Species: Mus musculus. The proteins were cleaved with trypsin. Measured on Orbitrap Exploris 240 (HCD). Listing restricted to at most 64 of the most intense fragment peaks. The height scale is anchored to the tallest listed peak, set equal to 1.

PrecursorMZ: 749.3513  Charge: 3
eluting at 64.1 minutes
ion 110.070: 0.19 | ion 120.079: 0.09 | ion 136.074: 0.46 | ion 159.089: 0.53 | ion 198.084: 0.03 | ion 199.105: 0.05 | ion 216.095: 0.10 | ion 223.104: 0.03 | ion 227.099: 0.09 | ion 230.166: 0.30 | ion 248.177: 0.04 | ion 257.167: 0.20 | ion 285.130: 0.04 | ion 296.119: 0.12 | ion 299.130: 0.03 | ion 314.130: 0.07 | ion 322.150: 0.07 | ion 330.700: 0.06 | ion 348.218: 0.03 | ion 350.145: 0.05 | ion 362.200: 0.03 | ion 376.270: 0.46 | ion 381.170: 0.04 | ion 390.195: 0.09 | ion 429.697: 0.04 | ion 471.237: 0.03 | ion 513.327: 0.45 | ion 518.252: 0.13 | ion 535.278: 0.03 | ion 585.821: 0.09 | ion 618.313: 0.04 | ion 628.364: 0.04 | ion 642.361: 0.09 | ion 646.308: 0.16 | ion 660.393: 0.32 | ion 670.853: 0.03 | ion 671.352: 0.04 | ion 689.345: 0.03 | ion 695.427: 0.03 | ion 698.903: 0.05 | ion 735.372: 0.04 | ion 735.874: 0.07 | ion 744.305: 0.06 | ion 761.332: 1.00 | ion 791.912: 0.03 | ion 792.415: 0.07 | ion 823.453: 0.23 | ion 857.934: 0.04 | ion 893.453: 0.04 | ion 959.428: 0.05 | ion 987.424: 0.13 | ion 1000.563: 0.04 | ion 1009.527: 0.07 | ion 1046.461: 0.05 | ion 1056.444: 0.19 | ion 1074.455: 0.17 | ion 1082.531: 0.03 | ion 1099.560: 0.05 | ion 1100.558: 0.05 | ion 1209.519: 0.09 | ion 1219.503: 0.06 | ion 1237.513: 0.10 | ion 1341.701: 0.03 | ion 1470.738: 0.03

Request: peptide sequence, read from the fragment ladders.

Precursor neutral mass is 2245.032 Da (m/z 749.3513, charge state 3+).

Stepping through the y ions from the C-terminus, beginning from water plus a proton (19.018):
y1 376.270: +357.252 = K(+229.16)
y2 513.327: +137.057 = H
y3 660.393: +147.066 = F
y4 823.453: +163.060 = Y
y5 1009.527: +186.074 = W
Step from the final y ion to the whole peptide (MH+): 1236.51 = a gap (residues unknown)

The b-ion series, read from the N-terminus, with a start of 1.007 (one proton):
b1 390.195: +389.188 = C(+57.02) with the terminal +229.16
b2 518.252: +128.057 = Q
b3 646.308: +128.056 = Q
b4 761.332: +115.024 = D
b6 987.424: +226.092 = possibly E + P
b7 1074.455: +87.031 = S
b8 1237.513: +163.058 = Y

These steps get as far as (+229.16)-C(+57.02)QQD<226.092>SYWYFHK(+229.16), leaving the gaps open.

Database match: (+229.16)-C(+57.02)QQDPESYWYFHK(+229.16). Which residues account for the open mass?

226.092 = PE (calculated 226.095)
The whole peptide comes to 2245.067 Da, against 2245.032 measured.

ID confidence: 99%
Fragment assignments:
- 110.07: immonium H
- 120.08: immonium F
- 136.07: immonium Y
- 159.09: immonium W
- 199.11: int(PE-CO)
- 227.10: int(PE)
- 230.17: intact tag
- 257.17: y2^2+
- 285.13: int(FH)
- 296.12: int(PES-H2O)
- 314.13: int(PES)
- 322.15: int(YW-CO)
- 330.70: y3^2+
- 350.15: int(YW)
- 362.20: a1
- 376.27: y1
- 390.20: b1
- 513.33: y2
- 518.25: b2
- 618.31: a3
- 646.31: b3
- 660.39: y3
- 744.31: b4-NH3
- 761.33: b4
- 823.45: y4
- 959.43: a6
- 987.42: b6
- 1009.53: y5
- 1046.46: a7
- 1056.44: b7-H2O
- 1074.46: b7
- 1209.52: a8
- 1219.50: b8-H2O
- 1237.51: b8